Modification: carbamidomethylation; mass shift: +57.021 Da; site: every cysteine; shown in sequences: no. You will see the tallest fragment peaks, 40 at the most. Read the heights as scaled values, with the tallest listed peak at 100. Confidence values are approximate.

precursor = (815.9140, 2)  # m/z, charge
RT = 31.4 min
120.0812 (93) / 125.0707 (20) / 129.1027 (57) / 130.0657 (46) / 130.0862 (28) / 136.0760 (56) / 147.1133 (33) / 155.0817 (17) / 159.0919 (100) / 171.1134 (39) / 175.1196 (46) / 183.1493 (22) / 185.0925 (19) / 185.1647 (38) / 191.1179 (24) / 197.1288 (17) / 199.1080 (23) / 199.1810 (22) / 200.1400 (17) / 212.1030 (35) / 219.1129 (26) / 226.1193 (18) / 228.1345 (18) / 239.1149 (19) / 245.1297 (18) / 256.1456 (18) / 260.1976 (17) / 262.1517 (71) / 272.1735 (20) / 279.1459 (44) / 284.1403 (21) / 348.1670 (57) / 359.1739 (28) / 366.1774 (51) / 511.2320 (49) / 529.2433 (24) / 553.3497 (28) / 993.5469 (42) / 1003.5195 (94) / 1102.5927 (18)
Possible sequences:
#1 [Formyl]-IHSYVPITAPFDSR (prob. 0.40)
Neutral mass: 1629.813 Da
Fragment ions: 1003.5195: y9, 120.0812: imm(F), 262.1517: y2, 348.1670: b3-H2O, 136.0760: imm(Y), 366.1774: b3, 511.2320: b4-H2O, 175.1196: y1, 279.1459: b2, 529.2433: b4, 245.1297: int. PF, 1102.5927: y10, 197.1288: int. VP

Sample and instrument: The sample was obtained from Nitrospira moscoviensis. Experimental condition: strain: M-1; genome: NZ_CP011801.1; material: cells; medium: NOB mineral salts medium with nitrite; setting: membrane bioreactor, steady state; extract: membrane protein fraction (DDM solubilised). Protease used: trypsin. The data come from Q Exactive.